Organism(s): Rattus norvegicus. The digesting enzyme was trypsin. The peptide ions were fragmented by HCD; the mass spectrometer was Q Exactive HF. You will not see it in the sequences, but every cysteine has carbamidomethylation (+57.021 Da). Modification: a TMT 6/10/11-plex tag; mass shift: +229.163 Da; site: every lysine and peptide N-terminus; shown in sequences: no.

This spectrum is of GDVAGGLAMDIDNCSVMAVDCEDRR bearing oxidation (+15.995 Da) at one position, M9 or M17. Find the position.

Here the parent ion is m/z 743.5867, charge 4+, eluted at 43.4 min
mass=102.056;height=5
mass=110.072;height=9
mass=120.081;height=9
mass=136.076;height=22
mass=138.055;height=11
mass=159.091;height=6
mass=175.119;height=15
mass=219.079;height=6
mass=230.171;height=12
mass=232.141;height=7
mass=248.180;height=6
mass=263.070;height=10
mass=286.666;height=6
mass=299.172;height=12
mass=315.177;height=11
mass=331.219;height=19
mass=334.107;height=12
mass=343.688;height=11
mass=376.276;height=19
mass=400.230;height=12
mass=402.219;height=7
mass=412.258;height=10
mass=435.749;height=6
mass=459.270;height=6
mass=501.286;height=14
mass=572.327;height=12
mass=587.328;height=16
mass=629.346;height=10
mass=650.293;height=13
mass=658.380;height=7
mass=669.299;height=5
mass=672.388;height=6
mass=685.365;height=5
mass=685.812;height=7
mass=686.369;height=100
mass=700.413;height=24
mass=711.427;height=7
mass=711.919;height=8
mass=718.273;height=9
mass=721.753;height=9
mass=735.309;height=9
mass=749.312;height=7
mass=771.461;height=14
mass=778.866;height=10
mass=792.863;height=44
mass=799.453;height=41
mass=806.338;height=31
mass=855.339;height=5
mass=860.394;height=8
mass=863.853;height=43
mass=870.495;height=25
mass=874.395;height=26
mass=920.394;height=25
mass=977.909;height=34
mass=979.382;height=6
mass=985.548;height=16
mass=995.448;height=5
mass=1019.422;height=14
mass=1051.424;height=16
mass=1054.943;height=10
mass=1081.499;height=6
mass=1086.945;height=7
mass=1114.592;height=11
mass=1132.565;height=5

The ion evidence from y13^2 at 806.338, y14^2 at 863.853 and y16^2 at 977.909 matches a modified M9 and not a modification on M17. It is on M9, making the peptide GDVAGGLAM(ox)DIDNCSVMAVDCEDRR.

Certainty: 0.99
Labelled peaks:
102.06	imm E
175.12	y1
219.08	AM(ox) internal
230.17	cleaved tag
263.07	M(ox)D internal
299.17	AGGL internal
331.22	y2
334.11	AM(ox)D internal
402.22	b2
501.29	b3
572.33	b4
629.35	b5
669.30	y11^2
686.37	b6
749.31	y12^2
771.46	a7
799.45	b7
806.34	y13^2
855.34	y14-17^2
863.85	y14^2
870.50	b8
920.39	y15^2
977.91	y16^2
1019.42	y17-64^2
1051.42	y17^2
1054.94	y18-64^2
1086.95	y18^2